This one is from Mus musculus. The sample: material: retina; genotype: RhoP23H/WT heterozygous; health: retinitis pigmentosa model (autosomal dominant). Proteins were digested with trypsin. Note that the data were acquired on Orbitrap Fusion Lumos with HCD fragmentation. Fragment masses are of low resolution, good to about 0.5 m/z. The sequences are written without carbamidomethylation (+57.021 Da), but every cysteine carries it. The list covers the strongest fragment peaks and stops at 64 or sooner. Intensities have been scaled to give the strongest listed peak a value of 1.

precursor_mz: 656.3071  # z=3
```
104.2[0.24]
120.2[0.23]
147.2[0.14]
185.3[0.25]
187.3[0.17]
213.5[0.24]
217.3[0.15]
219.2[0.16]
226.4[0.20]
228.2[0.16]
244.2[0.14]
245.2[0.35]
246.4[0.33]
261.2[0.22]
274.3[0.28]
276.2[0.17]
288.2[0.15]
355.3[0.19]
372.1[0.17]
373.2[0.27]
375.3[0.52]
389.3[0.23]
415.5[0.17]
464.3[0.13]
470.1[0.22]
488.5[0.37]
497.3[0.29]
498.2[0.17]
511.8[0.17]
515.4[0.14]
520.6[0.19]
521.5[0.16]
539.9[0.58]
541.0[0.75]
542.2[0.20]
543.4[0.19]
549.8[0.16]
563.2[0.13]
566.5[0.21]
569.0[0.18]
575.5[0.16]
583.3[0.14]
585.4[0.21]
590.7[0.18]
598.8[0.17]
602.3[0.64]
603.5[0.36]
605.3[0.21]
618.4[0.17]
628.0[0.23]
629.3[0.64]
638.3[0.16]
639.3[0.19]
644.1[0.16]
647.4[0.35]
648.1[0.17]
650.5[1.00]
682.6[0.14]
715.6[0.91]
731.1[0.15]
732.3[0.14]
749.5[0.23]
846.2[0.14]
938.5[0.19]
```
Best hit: MSMK(carb)EVDEQMLNVQNK
ID confidence: high, 85%
Lower-ranked matches: none of these, very low, 15%
PTMs: carbamylation on K4
Calculated mass: 1965.8958 Da
Precursor error: +1.9 ppm
Bond coverage: 8 of 15
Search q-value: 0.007
Precursor neutral mass: 1965.899 Da
Ion assignments: {"immonium M": 104.2, "y1+": 147.2, "b2+": 219.2, "y2+ or b4++": 261.2, "b6++": 375.3, "y3+": 389.3, "y4+": 488.5, "b8++": 497.3, "y5-NH3+": 585.4, "y5+": 602.3, "y6+": 715.6, "b6+": 749.5}